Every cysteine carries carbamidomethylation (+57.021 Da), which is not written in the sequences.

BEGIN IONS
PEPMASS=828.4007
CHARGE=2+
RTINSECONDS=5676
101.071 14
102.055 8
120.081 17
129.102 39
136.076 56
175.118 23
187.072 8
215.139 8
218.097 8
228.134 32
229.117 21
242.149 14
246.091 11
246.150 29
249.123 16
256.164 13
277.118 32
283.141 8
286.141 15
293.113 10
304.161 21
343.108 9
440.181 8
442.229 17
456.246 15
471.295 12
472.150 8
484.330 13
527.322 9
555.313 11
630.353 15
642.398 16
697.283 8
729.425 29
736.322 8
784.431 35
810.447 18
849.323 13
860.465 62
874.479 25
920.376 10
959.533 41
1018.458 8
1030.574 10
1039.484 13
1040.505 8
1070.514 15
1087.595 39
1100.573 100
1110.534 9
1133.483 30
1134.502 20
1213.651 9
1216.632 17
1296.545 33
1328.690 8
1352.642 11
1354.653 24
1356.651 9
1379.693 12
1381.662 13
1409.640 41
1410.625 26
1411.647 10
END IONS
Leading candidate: FEYEGAVMSGTPVIR
Confidence in the match: probable, 90%
Mods: none
Molecular formula: C74H114N18O23S
Precursor mass error: -9.4 ppm
Intensity explained: 35%
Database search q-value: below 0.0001
Order taken from the database: F1-E2, G10-T11, P12-I14
Explained peaks: 102.055 (Imm-E), 120.081 (Imm-F), 136.076 (Imm-Y), 175.118 (y1), 228.134 (int GAV), 249.123 (a2), 277.118 (b2), 440.181 (b3), 484.330 (y4), 642.398 (y6), 697.283 (b6), 729.425 (y7), 860.465 (y8), 959.533 (y9), 1030.574 (y10), 1087.595 (y11), 1216.632 (y12), 1379.693 (y13)
Likely interfering peptide: GVVADLPEPAAPTVYR/2 at m/z 827.95, with 256.164 (b3), 442.229 (b5), 555.313 (b6), 874.479 (y8), 1100.573 (y10), 1213.651 (y11), 1328.690 (y12)

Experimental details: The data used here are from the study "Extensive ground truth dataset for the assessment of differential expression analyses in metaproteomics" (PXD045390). Protease for the digest: trypsin. Measured on Orbitrap Exploris 480 (HCD).